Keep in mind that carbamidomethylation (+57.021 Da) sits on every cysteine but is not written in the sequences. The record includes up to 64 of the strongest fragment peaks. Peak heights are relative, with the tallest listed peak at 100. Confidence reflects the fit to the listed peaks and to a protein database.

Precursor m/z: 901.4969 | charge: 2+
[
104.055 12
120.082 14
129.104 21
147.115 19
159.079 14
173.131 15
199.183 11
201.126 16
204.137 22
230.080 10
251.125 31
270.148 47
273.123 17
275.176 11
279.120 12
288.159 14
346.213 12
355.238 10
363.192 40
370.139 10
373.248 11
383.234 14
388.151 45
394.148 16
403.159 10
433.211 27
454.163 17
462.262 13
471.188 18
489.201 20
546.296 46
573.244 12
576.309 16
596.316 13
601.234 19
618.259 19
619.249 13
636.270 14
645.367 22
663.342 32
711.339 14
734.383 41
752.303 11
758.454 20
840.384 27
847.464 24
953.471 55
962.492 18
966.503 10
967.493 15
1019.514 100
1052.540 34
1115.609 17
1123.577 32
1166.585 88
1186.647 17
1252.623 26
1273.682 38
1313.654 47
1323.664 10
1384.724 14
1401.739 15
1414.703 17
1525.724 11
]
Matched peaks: y_1 +K = 147.12, y_2 +G = 204.14, y_4 +ND = 433.21, y_5 +L = 546.30, y_6 +V = 645.37, y_7 +L = 758.45, y_10 +DEI = 1115.61, y_11 +A = 1186.65, y_12 +S = 1273.68, y_13 +Q = 1401.74, b_2 +IS = 201.13, b_3 +S = 288.16, y_1-H2O = 129.10, y_13-NH3 = 1384.72, b_3-H2O = 270.15, b_4-H2O = 383.23, a_2 = 173.13
Assignment: ISSIQSADEILVLNDGK
Confidence in the match: 99%
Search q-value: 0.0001
Looks chimeric with: TGNDTFFGDIASNVSEK [z=2] - b_2 = 159.08, b_3 = 273.12, y_3 = 363.19, b_4 = 388.15, y_4 = 462.26, b_5 = 489.20, y_5 = 576.31, b_6 = 636.27, y_6 = 663.34, y_7 = 734.38, y_8 = 847.46, y_9 = 962.49, y_10 = 1019.51, y_11 = 1166.59, y_12 = 1313.65, y_13 = 1414.70

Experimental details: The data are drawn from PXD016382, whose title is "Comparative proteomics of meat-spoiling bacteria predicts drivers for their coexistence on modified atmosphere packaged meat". The digesting enzyme was trypsin. Instrument = Q Exactive HF-X; fragmentation = HCD.